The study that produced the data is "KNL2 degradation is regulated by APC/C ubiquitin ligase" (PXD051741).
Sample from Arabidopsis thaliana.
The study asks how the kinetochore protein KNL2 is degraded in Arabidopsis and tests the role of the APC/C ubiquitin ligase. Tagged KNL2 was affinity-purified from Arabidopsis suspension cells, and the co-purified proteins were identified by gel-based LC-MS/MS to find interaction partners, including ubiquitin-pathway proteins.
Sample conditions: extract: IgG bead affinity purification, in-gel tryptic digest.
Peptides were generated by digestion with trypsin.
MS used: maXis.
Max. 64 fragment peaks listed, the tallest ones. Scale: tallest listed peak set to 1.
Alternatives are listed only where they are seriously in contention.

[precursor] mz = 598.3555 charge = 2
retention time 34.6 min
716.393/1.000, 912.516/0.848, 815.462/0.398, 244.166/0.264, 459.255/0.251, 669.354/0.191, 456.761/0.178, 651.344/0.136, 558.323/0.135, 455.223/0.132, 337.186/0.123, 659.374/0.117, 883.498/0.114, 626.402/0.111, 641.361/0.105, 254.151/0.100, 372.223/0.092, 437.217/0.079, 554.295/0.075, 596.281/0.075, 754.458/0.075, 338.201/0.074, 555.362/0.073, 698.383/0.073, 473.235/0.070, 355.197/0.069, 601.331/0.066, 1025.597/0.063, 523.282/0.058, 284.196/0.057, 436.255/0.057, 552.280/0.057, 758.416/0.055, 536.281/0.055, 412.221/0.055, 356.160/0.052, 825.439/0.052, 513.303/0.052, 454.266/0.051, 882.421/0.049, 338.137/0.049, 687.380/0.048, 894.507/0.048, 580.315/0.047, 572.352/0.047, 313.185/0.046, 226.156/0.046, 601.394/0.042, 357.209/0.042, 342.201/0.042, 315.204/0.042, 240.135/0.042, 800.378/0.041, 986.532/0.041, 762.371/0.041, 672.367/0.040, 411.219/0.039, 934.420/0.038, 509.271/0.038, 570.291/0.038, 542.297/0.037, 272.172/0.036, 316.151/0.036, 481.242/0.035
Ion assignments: 244.166 is y2, 315.204 is y3, 372.223 is y4, 459.255 is y5, 558.323 is y6, 659.374 is y7, 716.393 is y8, 815.462 is y9, 912.516 is y10, 456.761 is y10++, 1025.597 is y11, 513.303 is y11++, 284.196 is b3, 226.156 is y2-H2O, 355.197 is y4-NH3, 641.361 is y7-H2O, 698.383 is y8-H2O, 894.507 is y10-H2O, 254.151 is int(PVG), 454.266 is int(PVGTV)
Interpretation: AVLPVGTVSGAPK, almost certain, 99%
Molecular formula: C54H94N14O16
Intensity explained: 59%
Order taken from the database: A1-V2, P12-K13